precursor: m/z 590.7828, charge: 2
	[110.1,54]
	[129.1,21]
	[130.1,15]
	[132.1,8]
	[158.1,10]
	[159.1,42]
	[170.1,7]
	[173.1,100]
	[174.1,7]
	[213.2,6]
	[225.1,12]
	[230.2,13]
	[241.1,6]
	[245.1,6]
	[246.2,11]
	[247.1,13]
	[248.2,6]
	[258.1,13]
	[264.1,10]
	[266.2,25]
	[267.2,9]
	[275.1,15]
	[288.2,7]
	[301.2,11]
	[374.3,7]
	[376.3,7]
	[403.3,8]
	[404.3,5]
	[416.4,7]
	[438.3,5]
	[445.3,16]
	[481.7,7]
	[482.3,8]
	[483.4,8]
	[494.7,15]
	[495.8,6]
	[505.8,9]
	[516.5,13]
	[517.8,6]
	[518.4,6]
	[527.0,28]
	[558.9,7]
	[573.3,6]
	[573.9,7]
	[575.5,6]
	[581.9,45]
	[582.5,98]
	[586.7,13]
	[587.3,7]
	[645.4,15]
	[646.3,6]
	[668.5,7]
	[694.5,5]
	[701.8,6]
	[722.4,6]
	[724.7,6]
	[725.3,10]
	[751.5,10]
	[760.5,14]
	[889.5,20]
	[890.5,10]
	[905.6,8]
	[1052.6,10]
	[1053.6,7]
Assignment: QYEDEAAKAR [99%]
Modifications: none
Elemental formula: C49H77N15O19
Theoretical neutral mass: 1179.5520 Da
Intensity explained: 27%
Backbone bonds with an ion: 8 of 9
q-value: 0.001
Protein's organism: Homo sapiens
Fragment matches: y1-NH3+ at 158.1, y2+ at 246.2, a2+ at 264.1, b2-NH3+ at 275.1, y3+ at 374.3, b3-H2O+ at 403.3, y4+ at 445.3, y5+ at 516.5, y9-H2O++ at 517.8, y9++ at 527.0, precursor-H2O++ at 581.9, y6+ at 645.4, y6+ M+1 at 646.3, y7+ at 760.5, y8+ at 889.5, y8+ M+1 at 890.5, y9+ at 1052.6, y9+ M+1 at 1053.6

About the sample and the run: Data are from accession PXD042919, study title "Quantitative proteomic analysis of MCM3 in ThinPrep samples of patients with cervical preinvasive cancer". The material is from Homo sapiens. Sample details: material: cervical cytology cells (ThinPrep liquid-based sample); method: Orbitrap Fusion, DDA. The sample was digested using trypsin. Fragment m/z values are accurate only to about 0.5.